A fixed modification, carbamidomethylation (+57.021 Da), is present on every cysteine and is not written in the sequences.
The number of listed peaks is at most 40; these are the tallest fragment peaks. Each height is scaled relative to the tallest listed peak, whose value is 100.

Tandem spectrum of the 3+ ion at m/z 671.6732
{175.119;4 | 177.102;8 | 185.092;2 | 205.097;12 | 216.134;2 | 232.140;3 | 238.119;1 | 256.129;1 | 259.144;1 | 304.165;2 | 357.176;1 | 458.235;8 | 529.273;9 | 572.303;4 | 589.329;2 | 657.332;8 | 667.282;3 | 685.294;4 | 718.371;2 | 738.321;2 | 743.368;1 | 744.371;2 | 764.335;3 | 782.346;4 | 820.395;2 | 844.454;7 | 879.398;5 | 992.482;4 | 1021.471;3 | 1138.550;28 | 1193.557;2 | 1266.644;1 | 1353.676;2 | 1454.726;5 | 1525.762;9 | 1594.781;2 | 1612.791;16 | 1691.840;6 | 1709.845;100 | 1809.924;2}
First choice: GFVPSATSKPEGHESLVDR [0.99]
Theoretical neutral mass: 2011.9963 Da
Error: +0.7 ppm
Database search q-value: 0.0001
Precursor neutral mass: 2011.998 Da
Order taken from the database: G1-F2, P10-H13, S15-D18
Peaks accounted for: 175.119 (y1) | 177.102 (a2) | 185.092 (internal PS) | 205.097 (b2) | 216.134 (internal SK) | 238.119 (internal PSA-H2O) | 256.129 (internal PSA) | 304.165 (b3) | 357.176 (internal PSAT) | 572.303 (y5-NH3) | 589.329 (y5) | 718.371 (y6) | 1138.550 (y10) | 1266.644 (y11) | 1353.676 (y12) | 1454.726 (y13) | 1525.762 (y14) | 1594.781 (y15-H2O) | 1612.791 (y15) | 1691.840 (y16-H2O) | 1709.845 (y16)

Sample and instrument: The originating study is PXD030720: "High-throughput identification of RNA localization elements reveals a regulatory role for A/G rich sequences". The sample derives from Mus musculus. Recorded for this sample: material: RNA pull-down eluate from differentiated neuronal cell lysate; extract: desthiobiotinylated RNA affinity purification. Cleaved with trypsin. Instrument for these spectra: Q Exactive HF. The software merged each recognised isotope cluster into one peak at charge 1.